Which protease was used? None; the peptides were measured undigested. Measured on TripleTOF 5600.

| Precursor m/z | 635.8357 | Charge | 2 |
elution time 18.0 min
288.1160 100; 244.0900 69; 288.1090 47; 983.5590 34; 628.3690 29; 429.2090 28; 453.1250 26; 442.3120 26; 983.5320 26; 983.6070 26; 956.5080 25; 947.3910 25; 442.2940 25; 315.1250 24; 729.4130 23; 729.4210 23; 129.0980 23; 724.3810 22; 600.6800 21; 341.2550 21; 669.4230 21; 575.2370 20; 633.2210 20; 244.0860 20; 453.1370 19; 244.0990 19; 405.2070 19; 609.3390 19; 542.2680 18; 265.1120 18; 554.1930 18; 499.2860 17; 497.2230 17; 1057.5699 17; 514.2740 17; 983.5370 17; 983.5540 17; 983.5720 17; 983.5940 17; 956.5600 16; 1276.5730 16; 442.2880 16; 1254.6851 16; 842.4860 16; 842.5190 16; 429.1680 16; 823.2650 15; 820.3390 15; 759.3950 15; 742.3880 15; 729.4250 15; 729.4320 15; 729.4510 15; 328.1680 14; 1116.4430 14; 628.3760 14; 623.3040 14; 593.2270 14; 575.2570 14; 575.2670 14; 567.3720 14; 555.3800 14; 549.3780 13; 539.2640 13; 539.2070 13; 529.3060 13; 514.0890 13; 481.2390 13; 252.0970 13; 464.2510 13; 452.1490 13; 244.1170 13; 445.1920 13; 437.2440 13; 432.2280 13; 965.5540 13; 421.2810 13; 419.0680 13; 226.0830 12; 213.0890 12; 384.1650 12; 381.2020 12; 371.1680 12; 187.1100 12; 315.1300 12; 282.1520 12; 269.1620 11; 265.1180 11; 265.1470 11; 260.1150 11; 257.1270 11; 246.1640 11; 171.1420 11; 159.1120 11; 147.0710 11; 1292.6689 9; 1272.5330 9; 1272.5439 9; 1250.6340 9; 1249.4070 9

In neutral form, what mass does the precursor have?
Applying (m/z − 1.00728) × 2 yields 1269.657 Da.

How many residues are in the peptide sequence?
The peptide has 12 residues.

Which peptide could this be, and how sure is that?
DQANLTVKLPDG, probability 99%

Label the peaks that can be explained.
{"y3+": 288.1160, "b2+": 244.0900, "y6+": 628.3690, "y7+": 729.4130, "b7-H2O+": 724.3810, "internal VKL": 341.2550, "b5+": 542.2680, "y10++": 514.2740, "b9+": 983.5540, "y9+": 956.5600, "y8+": 842.4860, "b4+": 429.1680, "b7+": 742.3880, "y5+": 529.3060, "b9-H2O+": 965.5540, "b2-H2O+": 226.0830, "b3+": 315.1300}

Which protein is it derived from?
Galectin-1 (LGALS1, P09382), residues 93 to 104.

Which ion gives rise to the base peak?
Ion: y3+. m/z: 288.1160. Corresponds to the last 3 residues (PDG), charge 1+.

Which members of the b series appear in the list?
b2, b3, b4, b5, b7 and b9.

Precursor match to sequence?
Since the calculated m/z is 635.8355, the error works out to +0.3 ppm.